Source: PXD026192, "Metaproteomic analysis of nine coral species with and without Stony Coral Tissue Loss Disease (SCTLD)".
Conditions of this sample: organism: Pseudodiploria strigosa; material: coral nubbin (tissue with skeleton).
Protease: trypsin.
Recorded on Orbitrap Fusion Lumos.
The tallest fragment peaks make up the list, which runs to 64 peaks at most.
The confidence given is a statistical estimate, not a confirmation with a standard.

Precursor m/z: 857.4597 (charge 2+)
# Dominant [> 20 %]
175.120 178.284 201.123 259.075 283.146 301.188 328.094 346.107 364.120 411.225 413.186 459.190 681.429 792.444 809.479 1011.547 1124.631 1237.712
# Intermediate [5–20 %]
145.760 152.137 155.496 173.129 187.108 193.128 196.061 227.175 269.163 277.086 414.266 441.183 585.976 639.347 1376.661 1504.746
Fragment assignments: 301.188 -> y3, 414.266 -> y4, 681.429 -> y7, 809.479 -> y8, 1011.547 -> y10, 1124.631 -> y11, 1237.712 -> y12, 277.086 -> b2, 364.120 -> b3, 259.075 -> b2-H2O, 346.107 -> b3-H2O, 459.190 -> b4-H2O, 173.129 -> SL-CO internal, 201.123 -> SL internal, 227.175 -> LI internal
First choice: EM(ox)SLILSDQPGLLGPK
Est. probability: 99%
PTMs: oxidation on M2; Calculated mass: 1712.9019 Da; Share of listed intensity explained: 59%; Bonds covered: 9 of 15; Residues the ladder does not order: E1-M2, S7-D8, P10-L12, G14-K16